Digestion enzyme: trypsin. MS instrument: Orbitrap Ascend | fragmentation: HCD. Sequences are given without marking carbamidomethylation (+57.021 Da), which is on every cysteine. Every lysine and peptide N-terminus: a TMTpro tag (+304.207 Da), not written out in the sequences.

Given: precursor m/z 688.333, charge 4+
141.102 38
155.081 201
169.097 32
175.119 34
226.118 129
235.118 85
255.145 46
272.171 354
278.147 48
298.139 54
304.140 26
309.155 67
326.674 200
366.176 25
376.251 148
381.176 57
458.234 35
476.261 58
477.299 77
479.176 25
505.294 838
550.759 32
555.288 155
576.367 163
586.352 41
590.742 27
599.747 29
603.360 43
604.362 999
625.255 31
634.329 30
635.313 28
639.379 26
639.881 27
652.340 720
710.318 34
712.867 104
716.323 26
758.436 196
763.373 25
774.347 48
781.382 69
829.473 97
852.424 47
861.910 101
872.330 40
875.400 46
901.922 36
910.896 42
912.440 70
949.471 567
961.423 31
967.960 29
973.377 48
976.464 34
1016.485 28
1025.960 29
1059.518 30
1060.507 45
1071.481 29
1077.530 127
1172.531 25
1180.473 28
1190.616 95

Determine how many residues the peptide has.
A total of 24 residues.

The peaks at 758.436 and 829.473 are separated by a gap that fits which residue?
Observed difference: 71.037. Matching residue: alanine (A). Residue mass: 71.037.

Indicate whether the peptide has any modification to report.
Yes, the following: phosphorylation on S11.

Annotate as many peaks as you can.
175.12 is y1; 272.17 is y2; 458.23 is y4; 555.29 is y5; 278.15 is y5^2; 652.34 is y6; 326.67 is y6^2; 781.38 is y7; 852.42 is y8; 949.47 is y9; 1077.53 is y10; 1190.62 is y11; 712.87 is y13^2; 910.90 is y17^2; 961.42 is y18^2; 716.32 is y21^3; 376.25 is b1; 505.29 is b2; 604.36 is b3; 758.44 is b5; 829.47 is b6; 255.15 is y2-17; 634.33 is y6-18; 635.31 is y6-17; 763.37 is y7-18; 1059.52 is y10-18; 1060.51 is y10-17; 861.91 is y17-98^2; 912.44 is y18-98^2; 586.35 is b3-18; 976.46 is b17-18^2; 477.30 is a2; 576.37 is a3; 141.10 is internal PA-28; 155.08 is internal PG; 169.10 is internal PA; 226.12 is internal QP; 235.12 is internal PH; 298.14 is internal PAE; 381.18 is internal EPPG; 476.26 is internal PHLQ

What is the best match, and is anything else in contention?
{"AEVPGATGGDS[+79.9663]PHLQPAEPPGEPR": "98%"}

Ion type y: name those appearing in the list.
y1, y2, y4, y5, y6, y7, y8, y9, y10, y11, y13, y17, y18 and y21.

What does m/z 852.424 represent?
The peak at m/z 852.424 is y8: the last 8 residues (AEPPGEPR), charge 1+.

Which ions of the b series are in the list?
b1, b2, b3, b5 and b6.